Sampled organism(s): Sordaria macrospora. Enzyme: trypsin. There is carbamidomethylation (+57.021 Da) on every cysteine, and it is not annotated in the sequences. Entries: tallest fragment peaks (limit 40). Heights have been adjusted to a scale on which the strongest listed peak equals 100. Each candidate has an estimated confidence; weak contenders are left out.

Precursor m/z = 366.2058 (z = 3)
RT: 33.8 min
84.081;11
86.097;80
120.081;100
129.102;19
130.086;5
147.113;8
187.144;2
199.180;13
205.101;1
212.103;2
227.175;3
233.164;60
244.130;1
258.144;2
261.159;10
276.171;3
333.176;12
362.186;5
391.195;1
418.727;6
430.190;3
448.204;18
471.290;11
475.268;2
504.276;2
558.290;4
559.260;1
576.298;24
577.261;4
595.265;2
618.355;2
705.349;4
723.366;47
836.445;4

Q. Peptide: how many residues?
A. Residues: 9.

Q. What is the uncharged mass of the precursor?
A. With 1.00728 as the proton mass, (m/z − 1.00728) × 3 = 1095.596 Da.

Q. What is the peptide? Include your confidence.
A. FIIFKDGEK
How sure: firm

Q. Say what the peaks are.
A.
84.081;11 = immonium K-NH3
86.097;80 = immonium L/I
120.081;100 = immonium F
129.102;19 = y1-H2O
130.086;5 = y1-NH3
147.113;8 = y1
187.144;2 = ?
199.180;13 = internal II-CO
205.101;1 = ?
212.103;2 = ?
227.175;3 = internal II
233.164;60 = a2
244.130;1 = internal KD
258.144;2 = y2-H2O
261.159;10 = b2
276.171;3 = internal FK
333.176;12 = y3
362.186;5 = y6++
391.195;1 = internal FKD
418.727;6 = y7++
430.190;3 = y4-H2O
448.204;18 = y4
471.290;11 = ?
475.268;2 = y8++
504.276;2 = ?
558.290;4 = y5-H2O
559.260;1 = ?
576.298;24 = y5
577.261;4 = ?
595.265;2 = ?
618.355;2 = ?
705.349;4 = y6-H2O
723.366;47 = y6
836.445;4 = y7

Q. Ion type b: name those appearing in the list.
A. b2.